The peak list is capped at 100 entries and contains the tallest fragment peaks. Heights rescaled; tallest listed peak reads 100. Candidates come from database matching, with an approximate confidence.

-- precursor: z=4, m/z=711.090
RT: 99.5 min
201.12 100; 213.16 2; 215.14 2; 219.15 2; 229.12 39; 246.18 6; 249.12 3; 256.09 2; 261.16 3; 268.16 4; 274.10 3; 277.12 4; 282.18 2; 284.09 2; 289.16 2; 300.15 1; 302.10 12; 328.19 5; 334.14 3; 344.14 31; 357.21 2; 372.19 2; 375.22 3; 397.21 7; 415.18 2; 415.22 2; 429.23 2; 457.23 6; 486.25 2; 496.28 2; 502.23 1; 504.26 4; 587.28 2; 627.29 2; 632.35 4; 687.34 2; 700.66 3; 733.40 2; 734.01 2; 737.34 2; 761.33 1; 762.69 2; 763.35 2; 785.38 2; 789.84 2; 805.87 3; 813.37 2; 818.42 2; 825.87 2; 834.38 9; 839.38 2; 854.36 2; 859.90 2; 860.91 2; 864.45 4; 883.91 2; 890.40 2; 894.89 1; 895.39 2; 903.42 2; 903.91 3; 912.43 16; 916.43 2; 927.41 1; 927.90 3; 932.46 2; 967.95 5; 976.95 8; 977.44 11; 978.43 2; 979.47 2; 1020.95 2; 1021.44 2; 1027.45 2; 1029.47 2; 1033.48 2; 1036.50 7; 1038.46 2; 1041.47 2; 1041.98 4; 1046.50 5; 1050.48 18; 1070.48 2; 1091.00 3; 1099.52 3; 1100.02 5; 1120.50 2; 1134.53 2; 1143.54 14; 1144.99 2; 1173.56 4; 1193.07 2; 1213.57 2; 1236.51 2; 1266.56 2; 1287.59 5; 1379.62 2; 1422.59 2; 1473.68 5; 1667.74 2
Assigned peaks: 246.18 (y(2) +VK); 375.22 (y(3) +E); 504.26 (y(4) +E); 733.40 (y(6) +TK); 864.45 (y(7) +M); 979.47 (y(8) +D); 1036.50 (y(9) +G); 1173.56 (y(10) +H); 587.28 (y(10)++); 1287.59 (y(11) +N); 1473.68 (y(12) +W); 737.34 (y(12)++); 805.87 (y(13)++ +H); 1667.74 (y(14) +G); 834.38 (y(14)++); 883.91 (y(15)++ +V); 912.43 (y(16)++ +G); 976.95 (y(17)++ +E); 1050.48 (y(18)++ +F); 700.66 (y(18)+++); 1100.02 (y(19)++ +V); 1143.54 (y(20)++ +S); 762.69 (y(20)+++); 1193.07 (y(21)++ +V); 229.12 (b(2) +DI); 344.14 (b(3) +D); 457.23 (b(4) +L); 357.21 (y(3)-H2O); 486.25 (y(4)-H2O); 825.87 (y(14)-NH3++); 903.91 (y(16)-NH3++); 967.95 (y(17)-H2O++); 1041.47 (y(18)-H2O++); 1091.00 (y(19)-H2O++); 1134.53 (y(20)-H2O++); 201.12 (a(2)); 429.23 (a(4)); 213.16 (LV internal); 249.12 (FE-CO internal); 277.12 (FE internal); 328.19 (DLV internal); 334.14 (FEG internal); 415.22 (DLVS internal); 977.44 (y(17)++ isotope); 1041.98 (y(18)-H2O++ isotope)
Top candidate: DIDLVSVFEGVGHWNHGDMTKEEVK - highly likely, 90%
PTMs: none
Molecular formula: C125H189N33O41S
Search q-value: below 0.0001
Protein: Dihydroxy-acid dehydratase (ilvD, Q8DRT7)
Precursor neutral mass: 2840.331 Da

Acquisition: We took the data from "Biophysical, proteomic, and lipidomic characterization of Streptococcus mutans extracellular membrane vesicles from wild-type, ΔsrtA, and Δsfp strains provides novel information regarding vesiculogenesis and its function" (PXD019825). Taxonomy: Streptococcus mutans serotype C. Streptococcus mutans wild type and deletion mutants of sortase A and the 4'-phosphopantetheinyl transferase Sfp were compared. These runs are the proteomes of cytoplasmic membrane preparations from each strain. The design tests how the gene deletions change the membrane proteome. Sample details: material: cytoplasmic membrane; medium: Terleckyj defined medium; genotype: wild type. Protease used: trypsin. Acquired on Q Exactive HF.